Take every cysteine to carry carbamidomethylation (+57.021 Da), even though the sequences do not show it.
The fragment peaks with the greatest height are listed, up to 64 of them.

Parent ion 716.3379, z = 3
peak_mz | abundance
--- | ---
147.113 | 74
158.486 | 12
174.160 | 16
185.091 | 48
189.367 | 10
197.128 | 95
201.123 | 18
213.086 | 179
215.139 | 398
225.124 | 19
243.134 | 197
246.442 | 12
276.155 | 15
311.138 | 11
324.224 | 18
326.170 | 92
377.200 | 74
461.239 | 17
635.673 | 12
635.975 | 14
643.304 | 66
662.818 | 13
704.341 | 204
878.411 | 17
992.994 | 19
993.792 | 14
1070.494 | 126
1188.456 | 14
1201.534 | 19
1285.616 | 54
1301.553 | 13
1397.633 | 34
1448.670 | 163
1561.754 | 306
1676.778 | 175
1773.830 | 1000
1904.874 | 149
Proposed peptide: EIMPDLYFYRDPTETEK (almost certain, 99%)
Precursor error: -0.5 ppm; Share of listed intensity explained: 87%; Cleavages seen: 10 of 16; Protein match: Small ribosomal subunit protein uS2 (rps-0, P46769); Measured neutral mass: 2145.992 Da
Ion assignments:
* 147.11 = y1
* 185.09 = PD-CO internal
* 213.09 = PD internal
* 215.14 = a2
* 225.12 = b2-H2O
* 243.13 = b2
* 276.16 = y2
* 311.14 = YF internal
* 326.17 = PDL internal
* 377.20 = y3
* 643.30 = y10^2
* 704.34 = y6
* 878.41 = y14-H2O^2
* 1285.62 = y10
* 1448.67 = y11
* 1561.75 = y12
* 1676.78 = y13
* 1773.83 = y14
* 1904.87 = y15

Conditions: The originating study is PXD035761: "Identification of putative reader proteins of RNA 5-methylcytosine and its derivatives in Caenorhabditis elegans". The sample originates from Caenorhabditis elegans. Experimental condition: material: whole worm lysate, RNA bait pulldown; time: gravid adult; medium: NGM plates with E. coli HB101. Digest: trypsin. Mass spectrometer used: Q Exactive. These are deconvoluted peaks, so an ion of higher charge, the precursor included, can appear at its 1+ m/z.